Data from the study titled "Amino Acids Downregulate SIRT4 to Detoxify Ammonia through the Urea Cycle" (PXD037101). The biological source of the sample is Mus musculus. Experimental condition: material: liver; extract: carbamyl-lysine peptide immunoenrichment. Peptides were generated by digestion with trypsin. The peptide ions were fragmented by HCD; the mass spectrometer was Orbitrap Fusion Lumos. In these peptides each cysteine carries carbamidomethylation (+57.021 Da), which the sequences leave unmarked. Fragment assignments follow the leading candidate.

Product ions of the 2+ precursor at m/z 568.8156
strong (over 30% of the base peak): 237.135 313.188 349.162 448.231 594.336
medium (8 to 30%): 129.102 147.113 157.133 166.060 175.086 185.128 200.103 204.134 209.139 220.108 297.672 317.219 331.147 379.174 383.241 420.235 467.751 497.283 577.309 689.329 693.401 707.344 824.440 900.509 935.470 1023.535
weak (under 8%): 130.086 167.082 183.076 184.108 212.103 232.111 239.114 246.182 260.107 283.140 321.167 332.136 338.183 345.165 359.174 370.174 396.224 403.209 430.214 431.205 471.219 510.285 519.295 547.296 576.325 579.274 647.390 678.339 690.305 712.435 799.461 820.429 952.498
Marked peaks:
- y1, 147.113
- y2, 246.182
- y3, 383.241
- y4, 497.283
- y5, 594.336
- y5²⁺, 297.672
- y6, 693.401
- y7, 824.440
- y8, 952.498
- y9, 1023.535
- b2, 185.128
- b3, 313.188
- y1-H2O, 129.102
- y1-NH3, 130.086
- y5-NH3, 577.309
- y8-NH3, 935.470
- a2, 157.133
- int PN-CO, 184.108
- int AQ, 200.103
- int HV-CO, 209.139
- int PN, 212.103
- int QM-CO, 232.111
- int HV, 237.135
- int QM, 260.107
- int PNH, 349.162
- int QMV, 359.174
- int AQMV, 430.214
- int VPNH, 448.231
Proposed peptide: IAQMVPNHVK
Match confidence: almost certain, 99%
Other contenders: none
Modifications: none
Chemical formula: C50H85N15O13S
Calculated mass: 1135.6172 Da
Error: -0.5 ppm
Share of listed intensity explained: 65%
Backbone bonds with an ion: 9 of 9